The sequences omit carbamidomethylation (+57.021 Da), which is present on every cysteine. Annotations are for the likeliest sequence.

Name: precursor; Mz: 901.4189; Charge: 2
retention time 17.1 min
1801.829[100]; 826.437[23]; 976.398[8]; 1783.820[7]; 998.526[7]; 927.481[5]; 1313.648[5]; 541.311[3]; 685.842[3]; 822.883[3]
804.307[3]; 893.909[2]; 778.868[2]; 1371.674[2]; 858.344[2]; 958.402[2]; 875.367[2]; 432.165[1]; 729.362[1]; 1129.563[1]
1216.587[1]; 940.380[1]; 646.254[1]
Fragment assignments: 541.31 = y5; 826.44 = y8; 927.48 = y9; 998.53 = y10; 1129.56 = y11; 1216.59 = y12; 1313.65 = y13; 685.84 = y14(2+); 778.87 = y16(2+); 432.17 = b5; 804.31 = b9; 875.37 = b10; 976.40 = b11; 958.40 = b11-H2O; 1801.83 = precursor
Candidate: SASADGPSMATPSTPTPAR, very high
Calculated monoisotopic mass: 1800.8312 Da
Error: -4.4 ppm
Explained intensity: 89%
Bonds covered: 9 of 18
Observed mass: 1800.823 Da
Residues the ladder does not order: S1-S3, A4-D5, P12-T14, P15-R19

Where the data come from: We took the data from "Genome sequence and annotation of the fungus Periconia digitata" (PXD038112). This sample is of Periconia digitata origin. The sample was digested using trypsin. The mass spectrometer used for acquisition was timsTOF Pro.